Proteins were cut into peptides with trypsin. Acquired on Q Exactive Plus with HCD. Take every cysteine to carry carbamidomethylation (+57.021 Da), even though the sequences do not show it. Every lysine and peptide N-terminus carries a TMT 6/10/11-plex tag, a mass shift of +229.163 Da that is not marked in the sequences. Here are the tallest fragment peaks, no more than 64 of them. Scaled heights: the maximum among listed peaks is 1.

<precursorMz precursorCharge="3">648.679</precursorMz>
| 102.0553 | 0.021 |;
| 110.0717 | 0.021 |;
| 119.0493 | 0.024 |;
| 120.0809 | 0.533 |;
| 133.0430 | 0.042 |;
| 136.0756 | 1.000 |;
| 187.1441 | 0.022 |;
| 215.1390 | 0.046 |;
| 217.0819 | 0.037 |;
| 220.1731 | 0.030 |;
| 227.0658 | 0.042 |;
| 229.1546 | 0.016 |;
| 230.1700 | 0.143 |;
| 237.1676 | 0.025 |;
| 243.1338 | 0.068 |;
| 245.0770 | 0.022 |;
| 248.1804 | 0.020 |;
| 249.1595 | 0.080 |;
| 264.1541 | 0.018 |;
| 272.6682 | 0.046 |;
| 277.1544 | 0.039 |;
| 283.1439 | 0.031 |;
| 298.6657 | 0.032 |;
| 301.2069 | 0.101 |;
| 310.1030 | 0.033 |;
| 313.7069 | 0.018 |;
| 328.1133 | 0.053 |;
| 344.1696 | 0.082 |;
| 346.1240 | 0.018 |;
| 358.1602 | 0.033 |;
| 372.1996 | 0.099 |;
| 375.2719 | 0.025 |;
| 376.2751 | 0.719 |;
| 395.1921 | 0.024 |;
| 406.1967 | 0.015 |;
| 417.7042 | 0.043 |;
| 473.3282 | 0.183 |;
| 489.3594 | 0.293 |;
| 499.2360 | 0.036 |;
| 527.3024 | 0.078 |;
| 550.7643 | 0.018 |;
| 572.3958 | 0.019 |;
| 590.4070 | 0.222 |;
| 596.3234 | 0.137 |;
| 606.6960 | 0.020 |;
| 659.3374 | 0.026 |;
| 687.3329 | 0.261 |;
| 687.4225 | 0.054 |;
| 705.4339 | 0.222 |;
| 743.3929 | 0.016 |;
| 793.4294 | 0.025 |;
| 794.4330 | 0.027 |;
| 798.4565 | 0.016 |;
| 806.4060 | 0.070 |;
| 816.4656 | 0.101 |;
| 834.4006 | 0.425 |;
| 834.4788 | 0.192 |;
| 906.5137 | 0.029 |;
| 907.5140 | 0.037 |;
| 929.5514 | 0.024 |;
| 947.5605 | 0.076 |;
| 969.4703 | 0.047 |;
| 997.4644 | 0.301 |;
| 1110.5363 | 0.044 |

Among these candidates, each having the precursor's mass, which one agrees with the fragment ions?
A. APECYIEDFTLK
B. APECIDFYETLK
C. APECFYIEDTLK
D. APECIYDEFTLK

The answer is C. Matched b and y ions by option: 6 for A, 6 for B, 11 for C and 6 for D.

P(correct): 99%
Ion assignments:
376.2751	y1
489.3594	y2
590.4070	y3
705.4339	y4
834.4788	y5
947.5605	y6
301.2069	b1
527.3024	b3
687.3329	b4
834.4006	b5
997.4644	b6
572.3958	y3-H2O
687.4225	y4-H2O
816.4656	y5-H2O
929.5514	y6-H2O
659.3374	a4
806.4060	a5
969.4703	a6
187.1441	internal TL-CO
215.1390	internal TL
217.0819	internal DT
227.0658	internal ED-H2O
243.1338	internal IE
245.0770	internal ED
249.1595	internal YI-CO
277.1544	internal YI
328.1133	internal EDT-H2O
346.1240	internal EDT
358.1602	internal IED
406.1967	internal YIE
102.0553	Imm-E
120.0809	Imm-F
133.0430	Imm-C(cam)
136.0756	Imm-Y
230.1700	tag ion